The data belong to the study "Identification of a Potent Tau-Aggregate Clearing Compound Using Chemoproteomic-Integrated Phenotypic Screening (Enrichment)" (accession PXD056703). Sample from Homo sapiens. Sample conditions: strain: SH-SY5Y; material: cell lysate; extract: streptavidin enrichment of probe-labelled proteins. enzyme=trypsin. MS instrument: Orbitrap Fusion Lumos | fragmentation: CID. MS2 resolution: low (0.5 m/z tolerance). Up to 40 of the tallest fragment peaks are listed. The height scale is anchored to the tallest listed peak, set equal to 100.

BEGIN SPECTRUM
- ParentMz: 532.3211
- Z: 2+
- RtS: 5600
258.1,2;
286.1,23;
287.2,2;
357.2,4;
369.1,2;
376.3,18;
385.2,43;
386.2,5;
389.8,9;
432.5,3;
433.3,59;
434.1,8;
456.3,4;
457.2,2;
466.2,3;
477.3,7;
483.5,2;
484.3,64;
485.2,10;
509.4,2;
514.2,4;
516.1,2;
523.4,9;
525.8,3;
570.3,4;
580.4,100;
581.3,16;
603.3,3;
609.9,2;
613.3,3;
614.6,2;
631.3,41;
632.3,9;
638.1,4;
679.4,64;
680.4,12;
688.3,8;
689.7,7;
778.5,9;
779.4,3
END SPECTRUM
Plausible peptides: {"DGLVVFGK(+229.16)": "high"}
PTMs: a TMT 6/10/11-plex tag on K8
Molecular formula: C47[13C]4H83N10[15N]O13
Monoisotopic mass: 1062.6276 Da
Precursor mass error: +0.0 ppm
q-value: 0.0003
Protein: Secernin-1 (SCRN1, Q12765)
Location: 19-26
Species: Homo sapiens
Precursor neutral mass: 1062.628 Da
Stretches of unproven order: D1-L3
Ion assignments: 258.1 is a3, 286.1 is b3, 357.2 is a4, 376.3 is y1, 385.2 is b4, 386.2 is b4 isotope, 389.8 is y5++, 433.3 is y2, 434.1 is y2 isotope, 456.3 is a5, 466.2 is b5-H2O, 484.3 is b5, 485.2 is b5 isotope, 523.4 is precursor-H2O++, 580.4 is y3, 581.3 is y3 isotope, 603.3 is a6, 613.3 is b6-H2O, 631.3 is b6, 632.3 is b6 isotope, 679.4 is y4, 680.4 is y4 isotope, 688.3 is b7, 778.5 is y5, 779.4 is y5 isotope